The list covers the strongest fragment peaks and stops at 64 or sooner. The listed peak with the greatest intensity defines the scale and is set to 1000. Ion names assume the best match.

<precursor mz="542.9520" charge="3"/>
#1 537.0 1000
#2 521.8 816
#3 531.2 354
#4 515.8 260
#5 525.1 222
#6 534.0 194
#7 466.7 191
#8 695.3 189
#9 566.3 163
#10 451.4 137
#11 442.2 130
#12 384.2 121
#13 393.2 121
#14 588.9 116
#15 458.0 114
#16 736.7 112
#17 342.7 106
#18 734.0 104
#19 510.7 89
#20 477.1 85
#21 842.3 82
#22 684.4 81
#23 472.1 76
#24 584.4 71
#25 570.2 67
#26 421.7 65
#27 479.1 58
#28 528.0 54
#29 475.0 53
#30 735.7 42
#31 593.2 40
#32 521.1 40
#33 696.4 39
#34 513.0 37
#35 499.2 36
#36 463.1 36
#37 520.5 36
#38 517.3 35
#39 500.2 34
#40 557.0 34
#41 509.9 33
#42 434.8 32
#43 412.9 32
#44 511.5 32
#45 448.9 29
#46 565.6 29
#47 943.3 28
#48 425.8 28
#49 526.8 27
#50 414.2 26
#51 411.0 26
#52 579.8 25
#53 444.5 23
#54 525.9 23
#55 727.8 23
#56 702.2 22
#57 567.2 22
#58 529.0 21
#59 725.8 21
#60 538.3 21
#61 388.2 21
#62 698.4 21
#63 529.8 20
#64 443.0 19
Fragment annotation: 451.4 [y1 +K(tmtpro)], 566.3 [y2 +D], 695.3 [y3 +E], 842.3 [y4 +M(ox)], 421.7 [y4^2+], 943.3 [y5 +T], 593.2 [y7^2+ +QN], 442.2 [b1 +(tmtpro)-H], 570.2 [b2 +Q], 684.4 [b3 +N], 342.7 [b3^2+], 393.2 [b4^2+ +T], 466.7 [b5^2+ +M(ox)], 531.2 [b6^2+ +E], 588.9 [b7^2+ +D], 384.2 [b4-H2O^2+], 458.0 [b5-H2O^2+], 414.2 [a1], 537.0 [p-H2O^3+], 443.0 [b1 iso1], 567.2 [y2 iso1], 696.4 [y3 iso1]
Matches:
1. (tmtpro)-HQNTM(ox)EDK(tmtpro) 0.99
Elemental formula: C55[13C]14H113N15[15N]4O23S | Calculated monoisotopic mass: 1625.8329 Da | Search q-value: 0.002 | From protein: DNA-dependent protein kinase catalytic subunit (PRKDC, P78527) | Residues: 2352-2359 | Specificity: one end was not made by the enzyme

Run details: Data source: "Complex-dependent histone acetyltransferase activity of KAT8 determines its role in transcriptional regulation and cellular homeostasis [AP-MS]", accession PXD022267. Species sampled: Homo sapiens. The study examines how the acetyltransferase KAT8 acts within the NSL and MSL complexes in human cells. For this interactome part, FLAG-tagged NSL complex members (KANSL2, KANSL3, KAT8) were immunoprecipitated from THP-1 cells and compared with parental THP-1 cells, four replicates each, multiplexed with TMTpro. Recorded for this sample: strain: THP-1; material: cells, anti-FLAG immunoprecipitate; treatment: anti-FLAG pull-down; mixed bait: parental, FLAG-KANSL2, FLAG-KANSL3, FLAG-KAT8. Cleavage enzyme: trypsin. These are CID spectra acquired on Orbitrap Fusion Lumos. Expect fragment mass errors of up to 0.5 m/z.